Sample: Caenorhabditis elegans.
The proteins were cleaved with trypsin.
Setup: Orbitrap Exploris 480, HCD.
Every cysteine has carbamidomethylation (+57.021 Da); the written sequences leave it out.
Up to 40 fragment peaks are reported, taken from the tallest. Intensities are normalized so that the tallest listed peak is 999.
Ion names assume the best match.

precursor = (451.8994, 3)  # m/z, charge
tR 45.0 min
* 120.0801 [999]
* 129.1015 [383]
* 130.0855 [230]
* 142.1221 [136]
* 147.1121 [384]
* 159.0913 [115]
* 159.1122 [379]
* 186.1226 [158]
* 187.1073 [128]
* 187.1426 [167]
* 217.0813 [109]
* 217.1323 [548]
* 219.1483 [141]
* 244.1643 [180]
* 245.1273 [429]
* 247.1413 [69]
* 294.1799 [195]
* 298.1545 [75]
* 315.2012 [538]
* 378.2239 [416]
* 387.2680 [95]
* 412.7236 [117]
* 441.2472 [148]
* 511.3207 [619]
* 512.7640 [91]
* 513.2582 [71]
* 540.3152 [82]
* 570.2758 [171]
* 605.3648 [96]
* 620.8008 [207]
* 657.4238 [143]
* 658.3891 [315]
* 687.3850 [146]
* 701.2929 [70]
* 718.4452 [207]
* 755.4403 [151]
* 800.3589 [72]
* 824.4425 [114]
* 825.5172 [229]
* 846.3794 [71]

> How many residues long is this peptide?
11 amino acid residues.

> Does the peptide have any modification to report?
No, none to report.

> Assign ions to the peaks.
  147.1121 y1 +K
  294.1799 y2 +F
  441.2472 y3 +F
  540.3152 y4 +V
  687.3850 y5 +F
  824.4425 y6 +H
  412.7236 y6(2+)
  512.7640 y8(2+) +AE
  570.2758 y9(2+) +D
  620.8008 y10(2+) +T
  129.1015 y1-H2O
  130.0855 y1-NH3
  187.1426 a2
  120.0801 immonium F

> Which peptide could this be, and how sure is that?
LTDAEHFVFFK 99%

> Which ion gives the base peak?
Ion immonium F is the peak at m/z 120.0801: the immonium ion of phenylalanine.